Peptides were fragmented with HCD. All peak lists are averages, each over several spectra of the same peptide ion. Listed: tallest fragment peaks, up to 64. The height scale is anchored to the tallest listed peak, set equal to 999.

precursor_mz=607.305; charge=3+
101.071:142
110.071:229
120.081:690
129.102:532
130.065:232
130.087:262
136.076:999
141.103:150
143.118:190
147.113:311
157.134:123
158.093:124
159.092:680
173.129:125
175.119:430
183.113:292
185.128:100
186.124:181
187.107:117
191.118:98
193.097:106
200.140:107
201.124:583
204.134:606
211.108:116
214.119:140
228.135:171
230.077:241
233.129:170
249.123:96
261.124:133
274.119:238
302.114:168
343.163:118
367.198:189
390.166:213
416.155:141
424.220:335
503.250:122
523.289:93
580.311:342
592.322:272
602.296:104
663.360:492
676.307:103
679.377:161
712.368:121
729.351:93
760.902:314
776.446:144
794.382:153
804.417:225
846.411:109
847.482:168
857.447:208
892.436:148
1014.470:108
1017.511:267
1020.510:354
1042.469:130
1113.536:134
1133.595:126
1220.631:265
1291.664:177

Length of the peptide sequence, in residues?
Residues: 17.

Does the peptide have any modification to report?
Yes, it is modified: a sodium ion in place of a proton on the C-terminus.

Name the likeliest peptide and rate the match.
INDWASIYGVVGVGYGK with a sodium ion in place of a proton (+21.982 Da) (unlocalised) (confident, 99%)

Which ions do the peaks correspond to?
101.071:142 ?
110.071:229 ?
120.081:690 ?
129.102:532 ?
130.065:232 ?
130.087:262 ?
136.076:999 imm(Y)
141.103:150 ?
143.118:190 ?
147.113:311 ?
157.134:123 ?
158.093:124 ?
159.092:680 imm(W)
173.129:125 ?
175.119:430 ?
183.113:292 ?
185.128:100 ?
186.124:181 ?
187.107:117 ?
191.118:98 ?
193.097:106 ?
200.140:107 a2
201.124:583 ?
204.134:606 ?
211.108:116 b2-NH3
214.119:140 internal GVG
228.135:171 b2
230.077:241 ?
233.129:170 ?
249.123:96 ?
261.124:133 ?
274.119:238 ?
302.114:168 ?
343.163:118 b3
367.198:189 ?
390.166:213 ?
416.155:141 internal NDW
424.220:335 ?
503.250:122 ?
523.289:93 ?
580.311:342 ?
592.322:272 ?
602.296:104 y6
663.360:492 ?
676.307:103 ?
679.377:161 ?
712.368:121 ?
729.351:93 ?
760.902:314 ?
776.446:144 ?
794.382:153 ?
804.417:225 ?
846.411:109 ?
847.482:168 ?
857.447:208 y9
892.436:148 ?
1014.470:108 ?
1017.511:267 ?
1020.510:354 ?
1042.469:130 ?
1113.536:134 ?
1133.595:126 y11
1220.631:265 y12
1291.664:177 y13

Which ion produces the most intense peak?
Ion imm(Y) is the peak at m/z 136.076: the immonium ion of tyrosine.

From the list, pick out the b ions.
b2 and b3.

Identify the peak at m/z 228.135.
Assignment for m/z 228.135: b2, i.e. the first 2 residues (IN), charge 1+.